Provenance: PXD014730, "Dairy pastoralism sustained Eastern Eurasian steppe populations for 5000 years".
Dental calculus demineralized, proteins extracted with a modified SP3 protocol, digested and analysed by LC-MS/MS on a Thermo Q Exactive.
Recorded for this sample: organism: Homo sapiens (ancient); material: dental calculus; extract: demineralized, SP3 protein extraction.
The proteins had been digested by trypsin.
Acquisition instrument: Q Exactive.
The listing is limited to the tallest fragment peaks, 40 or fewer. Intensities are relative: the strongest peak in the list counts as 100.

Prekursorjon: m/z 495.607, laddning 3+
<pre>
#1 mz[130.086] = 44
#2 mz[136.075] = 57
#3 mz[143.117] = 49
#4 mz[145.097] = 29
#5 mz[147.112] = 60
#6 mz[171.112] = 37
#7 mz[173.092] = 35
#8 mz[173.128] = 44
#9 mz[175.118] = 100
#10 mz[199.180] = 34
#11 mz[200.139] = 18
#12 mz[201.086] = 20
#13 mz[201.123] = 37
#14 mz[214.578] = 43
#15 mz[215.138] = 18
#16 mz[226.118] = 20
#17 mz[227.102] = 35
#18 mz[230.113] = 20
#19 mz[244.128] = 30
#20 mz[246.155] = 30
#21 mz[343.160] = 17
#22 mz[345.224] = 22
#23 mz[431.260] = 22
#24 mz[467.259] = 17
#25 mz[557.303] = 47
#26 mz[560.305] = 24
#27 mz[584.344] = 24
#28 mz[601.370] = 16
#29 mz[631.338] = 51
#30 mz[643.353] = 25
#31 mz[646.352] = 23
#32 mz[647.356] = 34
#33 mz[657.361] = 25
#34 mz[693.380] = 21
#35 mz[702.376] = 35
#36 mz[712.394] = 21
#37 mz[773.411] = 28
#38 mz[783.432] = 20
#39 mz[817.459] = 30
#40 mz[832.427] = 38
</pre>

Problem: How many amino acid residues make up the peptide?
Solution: Residues: 16.

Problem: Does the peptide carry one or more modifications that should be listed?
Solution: The answer is no.

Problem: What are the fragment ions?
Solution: 147.112 [y1], 631.338 [y7], 130.086 [y1-NH3], 201.123 [y2-NH3], 702.376 [y8], 145.097 [y3 2+], 773.411 [y9], 560.305 [y6], 584.344 [b6], 431.260 [y5], 712.394 [b7], 783.432 [b8], 200.139 [y2-H2O], 343.160 [int AEAA]

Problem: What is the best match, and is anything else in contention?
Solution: LKAEAAQAAAEAAAAK (confidence 0.99)

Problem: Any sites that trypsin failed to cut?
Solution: After K2; 1 in total.

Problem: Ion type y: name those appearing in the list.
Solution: y1, y3, y5, y6, y7, y8 and y9.

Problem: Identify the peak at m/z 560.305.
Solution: The ion observed at m/z 560.305 is y6. It represents the last 6 residues (EAAAAK), charge 1+.

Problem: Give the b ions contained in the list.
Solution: b6, b7 and b8.